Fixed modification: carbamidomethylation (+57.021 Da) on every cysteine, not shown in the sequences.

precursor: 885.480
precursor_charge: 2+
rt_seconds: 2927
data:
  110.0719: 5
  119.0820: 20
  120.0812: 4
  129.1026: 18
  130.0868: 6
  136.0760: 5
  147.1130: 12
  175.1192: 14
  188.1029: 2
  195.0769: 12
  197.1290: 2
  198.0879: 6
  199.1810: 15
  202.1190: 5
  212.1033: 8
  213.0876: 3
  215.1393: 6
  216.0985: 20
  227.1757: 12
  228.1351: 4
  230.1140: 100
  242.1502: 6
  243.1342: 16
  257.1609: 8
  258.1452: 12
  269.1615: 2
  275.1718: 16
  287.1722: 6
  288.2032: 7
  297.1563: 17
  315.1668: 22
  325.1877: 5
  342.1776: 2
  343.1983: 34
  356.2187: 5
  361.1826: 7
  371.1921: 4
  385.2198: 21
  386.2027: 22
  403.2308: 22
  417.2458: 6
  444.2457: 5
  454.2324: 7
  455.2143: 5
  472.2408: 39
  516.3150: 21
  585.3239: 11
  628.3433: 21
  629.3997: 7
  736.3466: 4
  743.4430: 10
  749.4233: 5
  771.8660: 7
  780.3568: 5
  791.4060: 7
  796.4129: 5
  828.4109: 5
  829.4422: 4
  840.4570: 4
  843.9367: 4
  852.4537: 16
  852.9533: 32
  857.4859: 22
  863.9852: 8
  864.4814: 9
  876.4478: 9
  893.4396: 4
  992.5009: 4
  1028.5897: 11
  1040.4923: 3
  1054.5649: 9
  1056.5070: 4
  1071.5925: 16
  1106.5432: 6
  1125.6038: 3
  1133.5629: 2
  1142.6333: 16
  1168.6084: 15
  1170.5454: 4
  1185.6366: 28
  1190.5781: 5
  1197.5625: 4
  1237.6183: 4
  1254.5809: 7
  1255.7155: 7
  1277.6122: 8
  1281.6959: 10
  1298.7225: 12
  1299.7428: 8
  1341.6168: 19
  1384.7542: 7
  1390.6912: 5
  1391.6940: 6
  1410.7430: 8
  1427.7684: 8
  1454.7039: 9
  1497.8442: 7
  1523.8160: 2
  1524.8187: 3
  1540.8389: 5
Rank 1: TQLEINGR[Deamidated]NNLIQQK - toss-up, 50% or TQLEINGRN[Deamidated]NLIQQK - toss-up, 45%
Same sequence; the site is what is uncertain.
Fragment assignments for the first candidate:
147.1130 → y1
275.1718 → y2
403.2308 → y3
516.3150 → y4
629.3997 → y5
743.4430 → y6
857.4859 → y7
1071.5925 → y9
1185.6366 → y10
1298.7225 → y11
1427.7684 → y12
1540.8389 → y13
230.1140 → b2
343.1983 → b3
472.2408 → b4
585.3239 → b5
129.1026 → y1-H2O
130.0868 → y1-NH3
257.1609 → y2-H2O
258.1452 → y2-NH3
385.2198 → y3-H2O
386.2027 → y3-NH3
840.4570 → y7-NH3
1054.5649 → y9-NH3
1168.6084 → y10-NH3
1281.6959 → y11-NH3
1410.7430 → y12-NH3
1523.8160 → y13-NH3
212.1033 → b2-H2O
213.0876 → b2-NH3
325.1877 → b3-H2O
454.2324 → b4-H2O
455.2143 → b4-NH3
1237.6183 → b11-NH3
202.1190 → a2
444.2457 → a4
199.1810 → internal LI-CO
215.1393 → internal LE-CO
227.1757 → internal LI
228.1351 → internal IN
242.1502 → internal QL
243.1342 → internal LE
342.1776 → internal NNL
356.2187 → internal LEI
371.1921 → internal QLE
1524.8187 → y13-NH3 13C
Another precursor seems to contribute: NTVLSGGTTM[Oxidation]YPGIADR, charge 2, m/z 884.93; its peaks: y1 175.1192, b2 216.0985, b3 315.1668, y3 361.1826, y6 628.3433, y7 791.4060, y11 1197.5625, y12 1254.5809, y13 1341.6168, y14 1454.7039

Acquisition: Species sampled: Homo sapiens. Conditions of this sample: material: kidney tissue; method: LC-MS/MS, Q Exactive HF. Proteins were cut into peptides with trypsin. The spectra were recorded with HCD fragmentation.